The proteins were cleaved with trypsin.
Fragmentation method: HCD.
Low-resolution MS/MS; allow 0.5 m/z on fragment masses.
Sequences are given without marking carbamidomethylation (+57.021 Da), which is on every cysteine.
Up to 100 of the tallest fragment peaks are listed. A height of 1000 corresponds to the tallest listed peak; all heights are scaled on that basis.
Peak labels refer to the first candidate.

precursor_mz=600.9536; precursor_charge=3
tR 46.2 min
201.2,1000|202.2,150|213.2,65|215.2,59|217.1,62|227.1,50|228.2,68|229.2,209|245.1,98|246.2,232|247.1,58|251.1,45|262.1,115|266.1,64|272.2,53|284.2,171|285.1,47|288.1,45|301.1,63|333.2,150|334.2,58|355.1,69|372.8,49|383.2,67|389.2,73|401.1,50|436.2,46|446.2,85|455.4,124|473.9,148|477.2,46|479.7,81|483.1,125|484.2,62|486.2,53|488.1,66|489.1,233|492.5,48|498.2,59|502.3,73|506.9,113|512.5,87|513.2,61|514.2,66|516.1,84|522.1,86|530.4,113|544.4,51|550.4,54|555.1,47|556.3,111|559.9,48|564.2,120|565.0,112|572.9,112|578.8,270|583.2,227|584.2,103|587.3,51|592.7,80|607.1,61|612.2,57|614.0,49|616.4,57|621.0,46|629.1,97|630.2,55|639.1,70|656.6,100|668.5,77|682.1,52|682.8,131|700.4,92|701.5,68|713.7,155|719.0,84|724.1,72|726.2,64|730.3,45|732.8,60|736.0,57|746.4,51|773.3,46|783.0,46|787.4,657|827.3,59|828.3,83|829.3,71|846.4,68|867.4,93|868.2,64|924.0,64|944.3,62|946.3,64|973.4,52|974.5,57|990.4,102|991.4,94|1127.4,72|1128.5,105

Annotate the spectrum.
a2 = 201.2; y2 = 246.2; b2 = 229.2; y12++ = 713.7; y9++ = 564.2; b10-H2O++ = 572.9; y8 = 990.4; y11++ = 656.6; b14++ = 828.3; y9 = 1127.4; y6 = 726.2; y7 = 827.3; b8 = 974.5; y10++ = 621.0

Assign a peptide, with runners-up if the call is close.
DIFNALHYTSYDDVK - very strong

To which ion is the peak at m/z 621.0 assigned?
The ion at m/z 621.0 is y10++, corresponding to the last 10 residues (LHYTSYDDVK), charge 2+.

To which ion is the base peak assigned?
The peak at m/z 201.2 is assigned to a2, which represents the first 2 residues (DI), charge 1+, minus CO.

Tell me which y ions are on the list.
y2, y6, y7, y8, y9, y10, y11 and y12.

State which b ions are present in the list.
b2, b8 and b14.